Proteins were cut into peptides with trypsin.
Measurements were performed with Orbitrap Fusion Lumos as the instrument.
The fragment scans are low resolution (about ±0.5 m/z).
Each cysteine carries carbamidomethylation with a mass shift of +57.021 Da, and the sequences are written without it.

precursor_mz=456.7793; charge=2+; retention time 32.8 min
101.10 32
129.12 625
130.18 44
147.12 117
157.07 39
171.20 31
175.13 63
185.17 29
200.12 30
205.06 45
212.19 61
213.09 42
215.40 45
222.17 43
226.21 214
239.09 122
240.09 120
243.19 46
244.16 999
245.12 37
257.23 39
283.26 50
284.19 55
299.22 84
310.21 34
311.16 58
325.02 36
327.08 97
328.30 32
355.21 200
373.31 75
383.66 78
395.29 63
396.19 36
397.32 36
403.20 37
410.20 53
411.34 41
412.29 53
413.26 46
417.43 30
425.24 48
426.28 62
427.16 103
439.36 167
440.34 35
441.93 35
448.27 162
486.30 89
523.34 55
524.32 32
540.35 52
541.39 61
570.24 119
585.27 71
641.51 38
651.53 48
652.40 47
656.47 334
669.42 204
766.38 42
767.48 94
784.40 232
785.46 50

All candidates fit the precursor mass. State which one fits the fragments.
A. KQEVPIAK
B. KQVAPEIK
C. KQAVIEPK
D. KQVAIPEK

The answer is C.

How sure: firm, 99%
Peak labels: 101.10 is a1, 129.12 is y1-H2O, 147.12 is y1, 226.21 is y2-H2O, 239.09 is b2-H2O, 244.16 is y2, 257.23 is b2, 310.21 is b3-H2O, 311.16 is b3-NH3, 355.21 is y3-H2O, 373.31 is y3, 410.20 is b4-NH3, 427.16 is b4, 486.30 is y4, 523.34 is b5-NH3, 540.35 is b5, 585.27 is y5, 651.53 is b6-H2O, 656.47 is y6, 669.42 is b6, 767.48 is y7-NH3, 784.40 is y7, 785.46 is y7 isotope